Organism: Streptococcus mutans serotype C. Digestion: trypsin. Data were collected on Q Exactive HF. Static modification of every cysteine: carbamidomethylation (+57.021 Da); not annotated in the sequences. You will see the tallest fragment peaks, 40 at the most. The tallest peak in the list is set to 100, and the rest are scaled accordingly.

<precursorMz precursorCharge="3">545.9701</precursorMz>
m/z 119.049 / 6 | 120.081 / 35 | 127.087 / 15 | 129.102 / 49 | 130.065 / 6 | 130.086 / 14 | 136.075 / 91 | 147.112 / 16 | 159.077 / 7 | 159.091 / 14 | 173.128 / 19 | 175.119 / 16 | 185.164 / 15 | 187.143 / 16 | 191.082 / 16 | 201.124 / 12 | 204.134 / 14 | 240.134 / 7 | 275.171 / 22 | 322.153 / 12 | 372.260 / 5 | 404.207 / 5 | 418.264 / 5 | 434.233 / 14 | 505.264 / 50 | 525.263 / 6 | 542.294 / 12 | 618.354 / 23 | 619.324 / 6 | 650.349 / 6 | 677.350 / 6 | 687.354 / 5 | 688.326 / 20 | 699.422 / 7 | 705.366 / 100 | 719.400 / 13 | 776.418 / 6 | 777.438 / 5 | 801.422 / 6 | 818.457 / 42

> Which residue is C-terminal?
Lysine, written K.

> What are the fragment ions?
129.102 is y1-H2O+ | 130.086 is y1-NH3+ | 136.075 is immonium Y | 147.112 is y1+ | 173.128 is internal IS-CO | 201.124 is internal IS | 204.134 is y2+ | 240.134 is b2-H2O+ | 275.171 is y3+ | 404.207 is y4+ | 505.264 is y5+ | 525.263 is b5-NH3+ | 542.294 is b5+ | 618.354 is y6+ | 687.354 is b6-H2O+ | 688.326 is b6-NH3+ | 705.366 is b6+ | 801.422 is b7-NH3+ | 818.457 is b7+

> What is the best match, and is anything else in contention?
KEIGNYLISLTEAGK
How sure: 0.99

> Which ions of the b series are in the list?
b5, b6 and b7.

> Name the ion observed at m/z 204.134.
m/z 204.134 is identified as y2+, representing the last 2 residues (GK), charge 1+.

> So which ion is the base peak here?
m/z 705.366 is due to b6+, that is, the first 6 residues (KEIGNY), charge 1+.